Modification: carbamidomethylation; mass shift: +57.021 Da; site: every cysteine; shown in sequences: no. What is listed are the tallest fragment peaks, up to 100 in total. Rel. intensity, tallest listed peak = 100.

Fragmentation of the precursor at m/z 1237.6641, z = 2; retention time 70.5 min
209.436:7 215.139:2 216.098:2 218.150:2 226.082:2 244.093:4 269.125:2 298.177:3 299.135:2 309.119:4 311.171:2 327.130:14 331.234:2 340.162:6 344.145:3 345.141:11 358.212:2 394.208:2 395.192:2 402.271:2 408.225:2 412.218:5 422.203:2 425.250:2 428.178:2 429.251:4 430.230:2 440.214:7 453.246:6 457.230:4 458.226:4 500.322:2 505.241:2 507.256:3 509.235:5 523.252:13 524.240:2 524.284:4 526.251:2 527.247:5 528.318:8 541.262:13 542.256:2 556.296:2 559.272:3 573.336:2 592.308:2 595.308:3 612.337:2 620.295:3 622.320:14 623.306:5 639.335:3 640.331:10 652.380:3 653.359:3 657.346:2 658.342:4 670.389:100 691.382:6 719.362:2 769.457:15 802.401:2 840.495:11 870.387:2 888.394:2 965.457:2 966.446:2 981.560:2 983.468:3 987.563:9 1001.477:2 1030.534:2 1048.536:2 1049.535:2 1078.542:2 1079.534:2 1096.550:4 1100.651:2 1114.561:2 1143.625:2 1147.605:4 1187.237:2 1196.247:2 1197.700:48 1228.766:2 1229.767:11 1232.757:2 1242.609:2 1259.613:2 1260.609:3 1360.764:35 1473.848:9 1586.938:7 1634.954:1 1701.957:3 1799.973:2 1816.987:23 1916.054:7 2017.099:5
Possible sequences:
- ENTLTVN(deam)DLIYPLFAVPGNAIAK, firm
Mods: deamidation on N7 | Chemical formula: C114H180N26O35 | Mass error: +1.3 ppm | Matched intensity: 72% | Bond coverage: 19 of 22 | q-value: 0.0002 | Measured neutral mass: 2473.314 Da | Residues whose order the peaks leave open: E1-N2, G18-N19, A22-K23
Assigned peaks: 215.139 internal TL, 216.098 a2, 218.150 y2, 226.082 b2-H2O, 244.093 b2, 269.125 internal PGN, 327.130 b3-H2O, 331.234 y3, 340.162 internal PGNA, 344.145 internal N(deam)DL, 345.141 b3, 358.212 internal PLF, 402.271 y4, 429.251 internal PLFA, 430.230 a4, 440.214 b4-H2O, 453.246 internal PGNAI, 457.230 internal N(deam)DLI, 458.226 b4, 524.284 internal PGNAIA, 528.318 internal PLFAV, 541.262 b5-H2O, 559.272 b5, 573.336 y6, 640.331 b6-H2O, 653.359 y7-NH3, 658.342 b6, 670.389 y7, 769.457 y8, 840.495 y9, 870.387 b8-H2O, 888.394 b8, 983.468 b9-H2O, 987.563 y10, 1001.477 b9, 1096.550 b10-H2O, 1100.651 y11, 1114.561 b10, 1197.700 y12, 1259.613 b11-H2O, 1260.609 b11-NH3, 1360.764 y13, 1473.848 y14, 1586.938 y15, 1701.957 y16, 1799.973 y17-NH3, 1816.987 y17, 1916.054 y18, 2017.099 y19

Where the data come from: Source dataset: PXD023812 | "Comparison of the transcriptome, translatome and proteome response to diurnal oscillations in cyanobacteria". organism=Synechocystis sp. PCC 6803 substr. GT-I. Experimental condition: strain: PCC 6803 substrain GT-I; material: cells; medium: BG-11; setting: turbidostat photobioreactor, artificial day-night light regime, 7% CO2. Enzymatic digestion was performed using trypsin. Fragment spectra were generated by HCD and measured on Q Exactive HF.